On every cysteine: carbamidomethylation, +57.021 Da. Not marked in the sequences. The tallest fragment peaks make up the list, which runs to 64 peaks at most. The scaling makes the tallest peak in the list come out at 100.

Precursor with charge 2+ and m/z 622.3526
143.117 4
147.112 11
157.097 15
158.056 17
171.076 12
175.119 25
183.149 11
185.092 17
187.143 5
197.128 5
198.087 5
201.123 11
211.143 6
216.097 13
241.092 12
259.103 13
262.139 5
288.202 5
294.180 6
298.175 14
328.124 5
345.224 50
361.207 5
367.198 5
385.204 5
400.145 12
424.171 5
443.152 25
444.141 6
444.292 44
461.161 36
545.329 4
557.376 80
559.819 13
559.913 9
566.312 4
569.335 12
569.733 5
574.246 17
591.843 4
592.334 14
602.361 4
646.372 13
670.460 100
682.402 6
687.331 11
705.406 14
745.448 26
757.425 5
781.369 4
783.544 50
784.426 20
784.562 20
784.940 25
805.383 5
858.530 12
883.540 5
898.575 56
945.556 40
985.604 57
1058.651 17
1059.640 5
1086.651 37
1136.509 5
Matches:
1) [+43.0058]-NTSDIILVGLR	99%
Modified residues: carbamylation on the N-terminus
Elemental formula: C53H94N16O18
Intensity explained: 59%
Ions assigned: int. VG (157.097) | b1 (158.056) | y1 (175.119) | b2-H2O (241.092) | b2 (259.103) | y2 (288.202) | b3-H2O (328.124) | y3 (345.224) | b4-H2O (443.152) | y4 (444.292) | b4 (461.161) | y5 (557.376) | b5 (574.246) | y6 (670.460) | b6 (687.331) | y7 (783.544) | y8 (898.575) | y9 (985.604) | y10 (1086.651)

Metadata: This sample is of Homo sapiens origin. Experimental condition: strain: NB4; material: cells; medium: RPMI-1640; method: label-free nanoLC-MS/MS, Q Exactive, Top10 HCD. The fragmentation method was HCD.